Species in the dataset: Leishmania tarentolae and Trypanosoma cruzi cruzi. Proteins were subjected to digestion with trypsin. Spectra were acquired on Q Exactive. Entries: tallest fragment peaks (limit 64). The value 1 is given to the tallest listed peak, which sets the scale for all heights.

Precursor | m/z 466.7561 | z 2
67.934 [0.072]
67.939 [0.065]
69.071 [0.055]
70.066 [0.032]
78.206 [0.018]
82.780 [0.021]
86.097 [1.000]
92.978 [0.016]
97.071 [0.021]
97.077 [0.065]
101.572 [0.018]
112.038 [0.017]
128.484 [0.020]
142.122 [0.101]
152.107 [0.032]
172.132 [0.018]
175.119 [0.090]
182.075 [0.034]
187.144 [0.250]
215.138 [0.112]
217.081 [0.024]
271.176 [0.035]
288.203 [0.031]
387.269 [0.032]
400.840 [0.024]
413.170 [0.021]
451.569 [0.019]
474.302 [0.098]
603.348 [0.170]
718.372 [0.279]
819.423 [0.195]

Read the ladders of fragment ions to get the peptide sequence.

A precursor at m/z 466.7561 with charge 2+ means a neutral mass of 931.498 Da.

y series, read from the C-terminus, beginning at water plus a proton (19.018):
y1 175.119: +156.101 = R
y2 288.203: +113.084 = L/I
y3 387.269: +99.066 = V
y4 474.302: +87.033 = S
y5 603.348: +129.046 = E
y6 718.372: +115.024 = D
y7 819.423: +101.051 = T
What remains between the final y ion and the whole peptide (MH+)? 113.08 = L/I

It matches ITDESVIR, which is 931.497 Da by calculation. Telling L from I takes more than these masses.

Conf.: very high, 99%
Interpreted peaks: 86.097: imm L/I | 175.119: y1 | 187.144: a2 | 215.138: b2 | 217.081: internal TD | 271.176: y2-NH3 | 288.203: y2 | 387.269: y3 | 474.302: y4 | 603.348: y5 | 718.372: y6 | 819.423: y7